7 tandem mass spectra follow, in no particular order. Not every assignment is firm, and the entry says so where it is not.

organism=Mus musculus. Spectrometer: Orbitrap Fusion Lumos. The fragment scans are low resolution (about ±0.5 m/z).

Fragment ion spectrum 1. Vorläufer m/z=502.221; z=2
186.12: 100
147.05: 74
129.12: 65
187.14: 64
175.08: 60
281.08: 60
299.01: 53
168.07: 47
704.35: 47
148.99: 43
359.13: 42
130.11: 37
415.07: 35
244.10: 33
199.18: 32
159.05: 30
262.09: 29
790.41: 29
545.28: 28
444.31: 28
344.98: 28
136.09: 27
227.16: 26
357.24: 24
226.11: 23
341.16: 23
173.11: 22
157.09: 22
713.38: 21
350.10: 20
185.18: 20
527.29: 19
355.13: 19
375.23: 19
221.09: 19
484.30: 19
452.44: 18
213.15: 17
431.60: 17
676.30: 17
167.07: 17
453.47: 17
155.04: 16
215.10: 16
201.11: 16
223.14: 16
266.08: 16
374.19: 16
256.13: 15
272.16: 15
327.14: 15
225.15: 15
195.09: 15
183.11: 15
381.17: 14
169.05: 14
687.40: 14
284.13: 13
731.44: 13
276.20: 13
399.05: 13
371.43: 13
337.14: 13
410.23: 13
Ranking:
1. SSSVTS[Phospho]IDK	50%
2. SSSVT[Phospho]SIDK	30%
3. SSS[Phospho]VTSIDK	5%
4. SSSIS[Phospho]SIDK	5%
Fragment annotation (top candidate): 375.23 [y3]; 415.07 [y7^2+]; 175.08 [b2]; 129.12 [y1-18]; 545.28 [y5-98]; 731.44 [y7-98]; 157.09 [b2-18]; 244.10 [b3-18]; 147.05 [y1 or a2]; 262.09 [b3 or y2]; 444.31 [y4-98 or b5-18]

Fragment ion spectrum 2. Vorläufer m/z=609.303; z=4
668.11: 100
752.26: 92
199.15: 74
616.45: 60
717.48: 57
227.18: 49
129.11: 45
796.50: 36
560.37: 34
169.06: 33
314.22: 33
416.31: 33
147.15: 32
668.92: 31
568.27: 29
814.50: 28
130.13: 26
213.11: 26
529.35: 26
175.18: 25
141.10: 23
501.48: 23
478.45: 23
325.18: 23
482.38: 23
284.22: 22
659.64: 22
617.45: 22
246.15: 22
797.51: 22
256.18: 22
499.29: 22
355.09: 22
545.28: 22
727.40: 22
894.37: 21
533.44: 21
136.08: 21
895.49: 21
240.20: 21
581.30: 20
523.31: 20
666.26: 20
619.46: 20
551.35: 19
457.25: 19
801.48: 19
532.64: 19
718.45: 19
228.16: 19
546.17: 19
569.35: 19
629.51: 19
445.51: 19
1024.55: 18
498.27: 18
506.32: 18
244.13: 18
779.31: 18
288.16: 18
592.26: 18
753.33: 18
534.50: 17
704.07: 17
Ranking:
1. RVS[Phospho]QDLDVEKPDASPTSLQLR	99%
Fragment annotation: 175.18 [y1]; 288.16 [y2]; 416.31 [y3]; 529.35 [y4]; 616.45 [y5]; 717.48 [y6]; 814.50 [y7]; 256.18 [b2]; 551.35 [b4]; 666.26 [b5]; 779.31 [b6]; 894.37 [b7]; 227.18 [b4-98^2+]; 568.27 [b5-98]; 1024.55 [b9-98]; 129.11 [a1]; 523.31 [a4]; 796.50 [b7-98 or y7-18]; 617.45 [y5 iso1]

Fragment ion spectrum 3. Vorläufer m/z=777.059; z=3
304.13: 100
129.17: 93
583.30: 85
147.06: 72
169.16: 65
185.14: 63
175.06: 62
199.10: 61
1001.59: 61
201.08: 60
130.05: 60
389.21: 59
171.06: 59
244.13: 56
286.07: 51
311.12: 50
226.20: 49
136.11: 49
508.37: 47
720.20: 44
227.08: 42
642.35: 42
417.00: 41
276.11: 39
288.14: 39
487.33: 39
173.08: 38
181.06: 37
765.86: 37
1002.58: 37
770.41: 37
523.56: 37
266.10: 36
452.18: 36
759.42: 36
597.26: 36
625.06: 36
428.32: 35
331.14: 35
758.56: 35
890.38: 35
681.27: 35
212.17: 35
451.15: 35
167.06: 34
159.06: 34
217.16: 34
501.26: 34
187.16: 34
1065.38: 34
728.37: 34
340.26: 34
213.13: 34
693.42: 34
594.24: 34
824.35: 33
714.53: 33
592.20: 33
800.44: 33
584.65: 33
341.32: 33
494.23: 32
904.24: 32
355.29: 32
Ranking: unassigned

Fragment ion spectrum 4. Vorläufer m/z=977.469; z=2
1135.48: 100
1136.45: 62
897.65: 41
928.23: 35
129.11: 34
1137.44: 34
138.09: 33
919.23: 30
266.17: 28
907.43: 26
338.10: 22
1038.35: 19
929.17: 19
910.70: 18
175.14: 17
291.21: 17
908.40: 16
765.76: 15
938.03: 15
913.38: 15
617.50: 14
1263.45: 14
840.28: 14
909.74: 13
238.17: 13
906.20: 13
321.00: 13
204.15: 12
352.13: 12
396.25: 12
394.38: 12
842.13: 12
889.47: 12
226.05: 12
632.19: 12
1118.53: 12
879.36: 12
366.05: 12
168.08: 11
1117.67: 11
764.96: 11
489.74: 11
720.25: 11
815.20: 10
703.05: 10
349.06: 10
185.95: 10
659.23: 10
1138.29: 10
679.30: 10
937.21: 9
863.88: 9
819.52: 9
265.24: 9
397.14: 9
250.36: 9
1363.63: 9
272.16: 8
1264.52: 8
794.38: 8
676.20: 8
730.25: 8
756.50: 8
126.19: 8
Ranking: unknown

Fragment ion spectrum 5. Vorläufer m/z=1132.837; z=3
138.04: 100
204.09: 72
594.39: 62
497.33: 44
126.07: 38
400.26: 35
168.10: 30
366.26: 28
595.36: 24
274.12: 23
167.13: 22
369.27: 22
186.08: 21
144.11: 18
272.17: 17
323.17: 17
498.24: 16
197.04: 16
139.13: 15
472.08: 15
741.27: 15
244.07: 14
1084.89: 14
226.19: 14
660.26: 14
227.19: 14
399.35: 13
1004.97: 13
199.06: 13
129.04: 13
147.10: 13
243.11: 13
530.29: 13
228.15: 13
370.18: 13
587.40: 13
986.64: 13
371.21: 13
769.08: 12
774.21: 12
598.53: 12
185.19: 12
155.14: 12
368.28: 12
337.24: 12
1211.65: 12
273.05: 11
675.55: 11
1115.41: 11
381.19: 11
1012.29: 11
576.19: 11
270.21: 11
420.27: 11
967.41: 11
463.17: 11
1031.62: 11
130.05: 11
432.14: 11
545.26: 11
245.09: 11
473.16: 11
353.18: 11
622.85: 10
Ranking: none found

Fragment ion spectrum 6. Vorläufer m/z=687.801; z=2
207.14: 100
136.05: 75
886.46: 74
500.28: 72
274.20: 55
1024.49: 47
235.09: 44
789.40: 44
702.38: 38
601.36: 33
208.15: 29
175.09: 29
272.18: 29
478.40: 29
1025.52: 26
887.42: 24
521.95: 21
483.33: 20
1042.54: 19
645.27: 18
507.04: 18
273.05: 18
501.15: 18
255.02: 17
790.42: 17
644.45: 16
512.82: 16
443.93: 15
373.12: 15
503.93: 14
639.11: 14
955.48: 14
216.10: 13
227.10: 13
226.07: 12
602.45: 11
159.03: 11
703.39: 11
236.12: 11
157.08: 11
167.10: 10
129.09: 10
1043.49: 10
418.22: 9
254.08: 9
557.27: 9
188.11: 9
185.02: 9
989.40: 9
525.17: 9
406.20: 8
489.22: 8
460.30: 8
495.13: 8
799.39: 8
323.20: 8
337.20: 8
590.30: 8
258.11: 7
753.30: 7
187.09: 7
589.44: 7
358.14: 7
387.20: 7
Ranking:
1. AYSS[Phospho]PSTTPEVR	95%
2. AYS[Phospho]SPSTTPEVR	5%
Fragment annotation (top candidate): 175.09 [y1]; 274.20 [y2]; 500.28 [y4]; 601.36 [y5]; 702.38 [y6]; 789.40 [y7]; 886.46 [y8]; 443.93 [y8^2+]; 235.09 [b2]; 489.22 [b4]; 157.08 [y1-18]; 955.48 [y9-98]; 478.40 [y9-98^2+]; 1042.54 [y10-98]; 521.95 [y10-98^2+]; 207.14 [a2]; 645.27 [a6]; 136.05 [imm Y]; 501.15 [y4 iso1]; 602.45 [y5 iso1]; 703.39 [y6 iso1]; 790.42 [y7 iso1]; 887.42 [y8 iso1]; 1043.49 [y10-98 iso1]

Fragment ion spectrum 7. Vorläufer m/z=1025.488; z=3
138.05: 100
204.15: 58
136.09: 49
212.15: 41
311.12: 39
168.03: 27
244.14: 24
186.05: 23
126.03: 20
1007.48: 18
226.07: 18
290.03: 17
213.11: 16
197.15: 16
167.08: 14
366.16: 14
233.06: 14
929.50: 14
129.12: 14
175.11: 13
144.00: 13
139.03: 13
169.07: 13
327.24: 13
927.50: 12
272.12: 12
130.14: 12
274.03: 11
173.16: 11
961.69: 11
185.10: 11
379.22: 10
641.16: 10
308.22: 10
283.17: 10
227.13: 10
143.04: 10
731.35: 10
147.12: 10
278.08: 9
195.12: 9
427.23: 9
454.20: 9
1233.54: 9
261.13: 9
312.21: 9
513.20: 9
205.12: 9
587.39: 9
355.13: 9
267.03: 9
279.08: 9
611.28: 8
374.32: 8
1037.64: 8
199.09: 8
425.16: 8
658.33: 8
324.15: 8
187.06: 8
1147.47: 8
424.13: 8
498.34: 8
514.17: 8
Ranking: no confident match